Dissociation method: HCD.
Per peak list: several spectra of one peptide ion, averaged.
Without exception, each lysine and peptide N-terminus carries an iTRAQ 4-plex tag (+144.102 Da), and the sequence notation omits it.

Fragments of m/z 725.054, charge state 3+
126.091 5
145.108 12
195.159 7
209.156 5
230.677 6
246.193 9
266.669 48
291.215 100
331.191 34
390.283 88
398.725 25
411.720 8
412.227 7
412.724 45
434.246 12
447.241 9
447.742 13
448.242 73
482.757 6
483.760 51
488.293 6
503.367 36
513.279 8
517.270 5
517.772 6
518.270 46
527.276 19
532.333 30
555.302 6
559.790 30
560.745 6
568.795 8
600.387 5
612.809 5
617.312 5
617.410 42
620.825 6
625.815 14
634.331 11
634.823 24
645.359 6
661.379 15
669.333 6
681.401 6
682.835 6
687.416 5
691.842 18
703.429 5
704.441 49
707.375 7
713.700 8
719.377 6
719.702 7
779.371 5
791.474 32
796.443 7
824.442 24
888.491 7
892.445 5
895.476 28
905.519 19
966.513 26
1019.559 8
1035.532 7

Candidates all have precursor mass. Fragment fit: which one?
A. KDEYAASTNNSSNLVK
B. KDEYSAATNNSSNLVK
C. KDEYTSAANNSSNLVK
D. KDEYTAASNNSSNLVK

Chosen: A (KDEYAASTNNSSNLVK). Per candidate, the matched b and y ions number 23 for A, 19 for B, 18 for C and 18 for D.

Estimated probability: 0.99
Interpreted peaks: 145.108 = cleaved tag | 209.156 = b1(2+) | 266.669 = b2(2+) | 291.215 = y1 | 331.191 = b3(2+) | 390.283 = y2 | 412.724 = b4(2+) | 448.242 = b5(2+) | 483.760 = b6(2+) | 503.367 = y3 | 518.270 = b7-18(2+) | 527.276 = b7(2+) | 532.333 = b2 | 568.795 = b8-18(2+) | 600.387 = y4-17 | 617.410 = y4 | 625.815 = b9-18(2+) | 634.823 = b9(2+) | 661.379 = b3 | 682.835 = b10-18(2+) | 687.416 = y5-17 | 691.842 = b10(2+) | 704.441 = y5 | 719.377 = precursor-17(3+) | 719.702 = precursor-17(3+) isotope | 791.474 = y6 | 796.443 = a4 | 824.442 = b4 | 888.491 = y7-17 | 892.445 = b14(2+) | 895.476 = b5 | 905.519 = y7 | 966.513 = b6 | 1019.559 = y8 | 1035.532 = b7-18